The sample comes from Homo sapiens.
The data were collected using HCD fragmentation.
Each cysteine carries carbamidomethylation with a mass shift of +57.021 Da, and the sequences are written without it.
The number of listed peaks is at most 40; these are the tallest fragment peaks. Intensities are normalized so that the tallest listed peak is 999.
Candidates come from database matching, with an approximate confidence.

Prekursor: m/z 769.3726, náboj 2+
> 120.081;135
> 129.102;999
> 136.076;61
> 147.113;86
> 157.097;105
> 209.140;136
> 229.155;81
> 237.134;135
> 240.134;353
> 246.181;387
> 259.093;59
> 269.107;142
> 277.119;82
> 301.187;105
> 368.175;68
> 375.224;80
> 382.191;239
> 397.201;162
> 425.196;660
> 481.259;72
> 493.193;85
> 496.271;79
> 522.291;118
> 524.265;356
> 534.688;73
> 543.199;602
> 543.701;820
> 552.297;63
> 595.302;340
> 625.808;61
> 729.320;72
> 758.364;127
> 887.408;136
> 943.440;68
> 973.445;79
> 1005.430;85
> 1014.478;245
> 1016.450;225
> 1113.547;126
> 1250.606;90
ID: [+43.0058]-LMHVAYEEFEKV
ID confidence: confident, 99%
Elemental formula: C70H104N16O21S
From protein: Cytoplasmic dynein 1 heavy chain 1 (DYNC1H1, Q14204)
Precursor neutral mass: 1536.731 Da
Stretches of unproven order: K11-V12
Explained peaks:
120.081 → immonium F
129.102 → a1
136.076 → immonium Y
157.097 → b1
209.140 → int HV-CO
229.155 → y2-NH3
237.134 → int HV
246.181 → y2
259.093 → int EE
269.107 → int MH
277.119 → int EF
368.175 → int MHV
375.224 → y3
397.201 → a3
425.196 → b3
493.193 → int AYEE
496.271 → a4
522.291 → y4
524.265 → b4
595.302 → b5
625.808 → y10^2+
758.364 → b6
887.408 → b7
943.440 → y7
1014.478 → y8
1016.450 → b8
1113.547 → y9
1250.606 → y10